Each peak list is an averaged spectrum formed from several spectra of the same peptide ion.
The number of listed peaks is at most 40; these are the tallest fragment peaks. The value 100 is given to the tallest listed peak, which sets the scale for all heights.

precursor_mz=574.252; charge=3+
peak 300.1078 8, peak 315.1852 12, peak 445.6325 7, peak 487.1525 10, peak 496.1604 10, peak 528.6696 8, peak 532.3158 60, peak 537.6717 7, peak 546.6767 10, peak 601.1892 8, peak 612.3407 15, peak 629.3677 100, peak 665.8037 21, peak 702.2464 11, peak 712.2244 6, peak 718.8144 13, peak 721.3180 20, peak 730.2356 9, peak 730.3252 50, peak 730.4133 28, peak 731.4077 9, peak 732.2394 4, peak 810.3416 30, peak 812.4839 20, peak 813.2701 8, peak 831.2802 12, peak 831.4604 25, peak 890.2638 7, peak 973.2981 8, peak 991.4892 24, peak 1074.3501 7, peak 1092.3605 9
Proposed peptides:
- TC(cam)ESDHC(cam)TTPPFLR: very strong, 99%
Chemical formula: C71H109N21O25S2
Intensity explained: 86%
Bonds covered: 8 of 13
Stretches of unproven order: S4-H6, P11-R14
Fragment matches: 629.3677 is y5, 532.3158 is y4, 730.3252 is y12 2+, 810.3416 is y13 2+, 730.4133 is y6, 831.4604 is y7, 991.4892 is y8, 665.8037 is y11 2+, 721.3180 is y12-H2O 2+, 612.3407 is y5-NH3, 315.1852 is y5 2+, 702.2464 is a6, 496.1604 is b8 2+, 546.6767 is b9 2+, 487.1525 is b8-H2O 2+, 1092.3605 is b9, 731.4077 is y6 M+1, 730.2356 is b6, 973.2981 is b8-H2O, 445.6325 is b7 2+, 1074.3501 is b9-H2O, 890.2638 is b7, 537.6717 is b9-H2O 2+, 712.2244 is b6-H2O

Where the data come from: Origin (species): Zea mays. Fragmentation: CID.